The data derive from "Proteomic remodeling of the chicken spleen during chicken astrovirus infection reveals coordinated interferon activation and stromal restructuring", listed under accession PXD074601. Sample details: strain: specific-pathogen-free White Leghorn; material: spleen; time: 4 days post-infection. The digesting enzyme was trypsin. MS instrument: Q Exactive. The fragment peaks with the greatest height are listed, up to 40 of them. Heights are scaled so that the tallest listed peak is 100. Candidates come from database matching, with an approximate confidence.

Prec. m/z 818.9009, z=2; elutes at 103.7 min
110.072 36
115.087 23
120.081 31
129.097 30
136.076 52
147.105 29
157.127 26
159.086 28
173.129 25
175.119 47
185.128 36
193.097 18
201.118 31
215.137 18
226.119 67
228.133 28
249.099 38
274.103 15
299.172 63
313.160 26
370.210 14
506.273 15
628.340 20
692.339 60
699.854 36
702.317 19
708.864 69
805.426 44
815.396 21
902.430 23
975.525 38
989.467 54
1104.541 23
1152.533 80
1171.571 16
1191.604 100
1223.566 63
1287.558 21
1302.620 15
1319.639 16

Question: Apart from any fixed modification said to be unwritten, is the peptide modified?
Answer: Negative.

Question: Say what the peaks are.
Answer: 136.08 -> imm(Y), 175.12 -> y_1, 193.10 -> a_2, 274.10 -> int(SEG), 506.27 -> y_4, 692.34 -> y_6, 699.85 -> y_13-H2O++, 708.86 -> y_13++, 805.43 -> y_7, 975.53 -> y_9, 1191.60 -> y_11, 1302.62 -> y_12-NH3, 1319.64 -> y_12

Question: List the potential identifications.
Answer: {"GYPQSEGLLGESMIR": "confident, 99%"}